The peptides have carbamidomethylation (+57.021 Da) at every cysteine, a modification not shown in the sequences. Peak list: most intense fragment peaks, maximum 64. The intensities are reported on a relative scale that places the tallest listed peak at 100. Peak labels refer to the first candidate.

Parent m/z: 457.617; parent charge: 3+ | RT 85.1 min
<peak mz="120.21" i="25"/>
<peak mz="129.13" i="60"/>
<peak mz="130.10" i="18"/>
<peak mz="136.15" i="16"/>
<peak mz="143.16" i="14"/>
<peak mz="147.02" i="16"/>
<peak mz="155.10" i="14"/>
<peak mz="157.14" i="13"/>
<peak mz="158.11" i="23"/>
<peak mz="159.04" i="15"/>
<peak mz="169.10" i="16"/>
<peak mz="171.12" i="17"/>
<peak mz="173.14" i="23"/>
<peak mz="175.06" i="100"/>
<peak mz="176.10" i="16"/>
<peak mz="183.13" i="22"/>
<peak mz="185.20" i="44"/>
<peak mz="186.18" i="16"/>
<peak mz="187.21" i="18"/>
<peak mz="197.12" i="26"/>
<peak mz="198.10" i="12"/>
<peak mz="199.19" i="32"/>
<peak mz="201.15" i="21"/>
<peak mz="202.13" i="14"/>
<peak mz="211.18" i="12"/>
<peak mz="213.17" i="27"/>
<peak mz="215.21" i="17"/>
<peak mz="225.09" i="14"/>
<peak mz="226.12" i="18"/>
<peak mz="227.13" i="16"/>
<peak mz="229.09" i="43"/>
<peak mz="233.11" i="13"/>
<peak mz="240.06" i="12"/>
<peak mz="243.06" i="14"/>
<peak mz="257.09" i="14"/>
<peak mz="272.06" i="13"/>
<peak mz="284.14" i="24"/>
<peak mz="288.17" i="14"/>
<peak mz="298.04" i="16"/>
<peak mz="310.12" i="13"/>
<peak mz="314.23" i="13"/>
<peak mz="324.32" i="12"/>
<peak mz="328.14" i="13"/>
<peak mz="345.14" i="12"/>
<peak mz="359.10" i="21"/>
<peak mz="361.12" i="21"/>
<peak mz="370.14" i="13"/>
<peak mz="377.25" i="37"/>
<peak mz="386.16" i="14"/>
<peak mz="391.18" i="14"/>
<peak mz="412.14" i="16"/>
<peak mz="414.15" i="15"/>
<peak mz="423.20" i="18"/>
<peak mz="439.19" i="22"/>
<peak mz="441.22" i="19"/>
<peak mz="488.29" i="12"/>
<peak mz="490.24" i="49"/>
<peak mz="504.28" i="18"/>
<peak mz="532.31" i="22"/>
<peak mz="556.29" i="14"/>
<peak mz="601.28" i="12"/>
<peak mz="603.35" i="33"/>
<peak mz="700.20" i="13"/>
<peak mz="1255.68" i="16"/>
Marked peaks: y_1 = 175.06, y_3 = 377.25, y_4 = 490.24, y_5 = 603.35, b_2²⁺ = 129.13, b_3 = 314.23, b_5 = 556.29, b_6²⁺ = 328.14, b_8²⁺ = 441.22, y_1-H2O = 157.14, y_2-H2O = 272.06, a_2 = 229.09, y_1-NH3 or b_3²⁺ = 158.11, b_2 or b_7³⁺ = 257.09, y_6²⁺ or y_3-H2O = 359.10
Peptide: KKGIEVLLLSDR (confidence 99%)
Mods: none
Bonds covered: 8 of 11
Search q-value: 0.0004
Species: Escherichia coli
Precursor neutral mass: 1369.829 Da
Order not shown by the fragments: I4-E5, S10-D11

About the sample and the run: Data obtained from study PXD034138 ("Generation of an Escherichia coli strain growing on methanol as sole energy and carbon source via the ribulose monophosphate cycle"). This one is from Escherichia coli. The study compares the proteome of an ancestral methanol-dependent Escherichia coli strain (BW25113 ΔfrmA ΔtpiA expressing mdh, hps and phi) grown on methanol plus pyruvate with that of an evolved synthetic methylotroph grown on methanol alone. Five biological replicate cultures per strain were harvested at mid-exponential phase and analysed by label-free proteomics. Recorded for this sample: material: cells. The digest was prepared with trypsin. Measured on Orbitrap Fusion Lumos. Expect fragment mass errors of up to 0.5 m/z.